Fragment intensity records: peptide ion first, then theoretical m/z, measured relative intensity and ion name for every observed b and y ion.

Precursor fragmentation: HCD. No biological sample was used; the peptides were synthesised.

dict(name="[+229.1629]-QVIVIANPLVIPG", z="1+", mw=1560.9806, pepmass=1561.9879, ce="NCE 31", productMz=np.array([173.092, 358.229, 457.297, 570.381, 669.450, 782.534, 853.571, 967.614, 1064.667, 1177.751, 1276.819, 1389.903]), rel=np.array([1, 15, 28, 59, 98, 87, 82, 100, 7, 27, 24, 10]), ion=["y2", "b1", "b2", "b3", "b4", "b5", "b6", "b7", "b8", "b9", "b10", "b11"])

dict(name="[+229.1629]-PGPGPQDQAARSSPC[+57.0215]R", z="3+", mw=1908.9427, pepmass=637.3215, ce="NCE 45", productMz=np.array([175.119, 384.244, 432.202, 516.754, 519.234, 538.319, 606.266, 686.823, 715.334, 763.430, 763.860, 792.371, 833.405, 878.457, 1275.586]), rel=np.array([66, 51, 20, 38, 11, 100, 31, 6, 5, 10, 11, 7, 4, 24, 4]), ion=["y1", "b2", "y3", "y9 2+", "y4", "b4", "y5", "y12 2+", "y13 2+", "b6", "y14 2+", "y15 2+", "y7", "b7", "y11"])

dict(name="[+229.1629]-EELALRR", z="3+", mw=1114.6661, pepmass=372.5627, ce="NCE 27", productMz=np.array([175.119, 222.656, 258.174, 314.716, 331.220, 359.213, 379.238, 444.304, 471.285, 488.255, 515.341, 601.339, 672.377, 785.461]), rel=np.array([55, 6, 9, 100, 8, 24, 24, 8, 36, 100, 6, 33, 14, 4]), ion=["y1", "y3 2+", "y4 2+", "y5 2+", "y2", "b1", "y6 2+", "y3", "b6 2+", "b2", "y4", "b3", "b4", "b5"])

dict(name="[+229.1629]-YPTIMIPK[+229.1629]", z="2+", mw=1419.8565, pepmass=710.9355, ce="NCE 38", productMz=np.array([376.276, 393.234, 473.328, 490.286, 586.413, 591.334, 704.418, 717.453, 830.537, 835.459, 931.585, 948.543, 1028.638]), rel=np.array([9, 49, 100, 2, 10, 7, 10, 8, 2, 18, 2, 10, 12]), ion=["y1", "b1", "y2", "b2", "y3", "b3", "b4", "y4", "y5", "b5", "y6", "b6", "y7"])

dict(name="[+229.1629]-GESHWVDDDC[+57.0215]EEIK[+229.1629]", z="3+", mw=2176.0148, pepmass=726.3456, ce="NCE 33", productMz=np.array([320.666, 376.276, 413.706, 416.234, 463.240, 489.360, 503.266, 520.754, 578.267, 618.402, 626.782, 635.781, 640.325, 715.796, 747.445, 780.317, 826.405, 844.838, 907.476, 925.473, 1022.503, 1040.500, 1137.530, 1155.527, 1252.557, 1270.554, 1351.625]), rel=np.array([34, 51, 50, 10, 17, 33, 19, 21, 13, 32, 2, 24, 100, 7, 17, 6, 10, 6, 14, 6, 13, 3, 10, 1, 26, 4, 9]), ion=["b4 2+", "y1", "b5 2+", "b2", "b6 2+", "y2", "b3", "b7 2+", "b8 2+", "y3", "y8 2+", "b9 2+", "b4", "b10 2+", "y4", "b11 2+", "b5", "b12 2+", "y5", "b6", "y6", "b7", "y7", "b8", "y8", "b9", "y9"])